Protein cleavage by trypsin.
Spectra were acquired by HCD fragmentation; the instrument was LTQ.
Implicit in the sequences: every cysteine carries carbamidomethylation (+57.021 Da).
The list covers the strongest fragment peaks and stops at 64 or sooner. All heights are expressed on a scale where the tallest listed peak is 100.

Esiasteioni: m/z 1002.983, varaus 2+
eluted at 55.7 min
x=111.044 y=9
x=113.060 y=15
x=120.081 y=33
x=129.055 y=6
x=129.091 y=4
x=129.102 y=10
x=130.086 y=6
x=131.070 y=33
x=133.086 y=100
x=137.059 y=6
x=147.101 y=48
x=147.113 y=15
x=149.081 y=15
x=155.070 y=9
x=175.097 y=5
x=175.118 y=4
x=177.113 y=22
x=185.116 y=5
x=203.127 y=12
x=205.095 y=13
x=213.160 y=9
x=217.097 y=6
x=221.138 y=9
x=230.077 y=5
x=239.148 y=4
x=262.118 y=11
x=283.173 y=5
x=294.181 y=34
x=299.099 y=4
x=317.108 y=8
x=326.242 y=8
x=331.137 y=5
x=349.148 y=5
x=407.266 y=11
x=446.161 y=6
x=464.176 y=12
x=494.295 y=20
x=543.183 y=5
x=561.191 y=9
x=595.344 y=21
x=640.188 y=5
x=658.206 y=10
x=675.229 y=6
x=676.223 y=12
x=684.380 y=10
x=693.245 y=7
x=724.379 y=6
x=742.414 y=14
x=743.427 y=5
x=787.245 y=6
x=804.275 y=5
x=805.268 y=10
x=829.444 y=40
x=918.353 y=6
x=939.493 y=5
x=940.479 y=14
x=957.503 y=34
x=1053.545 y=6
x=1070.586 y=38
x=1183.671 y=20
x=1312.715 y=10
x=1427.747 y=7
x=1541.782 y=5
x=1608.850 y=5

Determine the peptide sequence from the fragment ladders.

The precursor has m/z 1002.983 and charge 2+, which gives a neutral mass of 2003.951 Da.

y series, read from the C-terminus, beginning at water plus a proton (19.018):
y1 147.113: +128.095 = K
y2 294.181: +147.068 = F
y3 407.266: +113.085 = L/I
y4 494.295: +87.029 = S
y5 595.344: +101.049 = T
y6 742.414: +147.070 = F
y7 829.444: +87.030 = S
y8 957.503: +128.059 = Q
y9 1070.586: +113.083 = L/I
y10 1183.671: +113.085 = L/I
y11 1312.715: +129.044 = E
y12 1427.747: +115.032 = D
y13 1541.782: +114.035 = N
Last y -> MH+ (whole peptide): 463.18 = a stretch of undetermined residues

b ladder, starting at 1.007 for a proton, read from the N-terminus:
b2 205.095: +204.088 = a gap that may be F + G (this step gives no order)
b3 262.118: +57.023 = G
b4 349.148: +87.030 = S
b5 464.176: +115.028 = D
b7 693.245: +229.069 = a gap that may be D + N (this step gives no order)

Combined: <204.088>GSDNDELLQSFTSLFK. These steps give only the mass of each gap. L is written for L/I.

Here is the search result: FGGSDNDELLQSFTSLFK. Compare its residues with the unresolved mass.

- FG: calculated 204.090, observed 204.088
Total: 2003.948 Da calculated, 2003.951 Da from the precursor.

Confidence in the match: very high
Peak assignments: 120.081: F immonium, 129.102: y1-H2O, 130.086: y1-NH3, 147.113: y1, 205.095: b2, 230.077: int DN, 262.118: b3, 294.181: y2, 299.099: int SDN-H2O, 317.108: int SDN, 331.137: b4-H2O, 349.148: b4, 407.266: y3, 446.161: b5-H2O, 464.176: b5, 494.295: y4, 561.191: b6-NH3, 595.344: y5, 675.229: b7-H2O, 676.223: b7-NH3, 693.245: b7, 742.414: y6, 804.275: b8-H2O, 805.268: b8-NH3, 829.444: y7, 918.353: b9-NH3, 939.493: y8-H2O, 940.479: y8-NH3, 957.503: y8, 1070.586: y9, 1183.671: y10, 1312.715: y11, 1427.747: y12, 1541.782: y13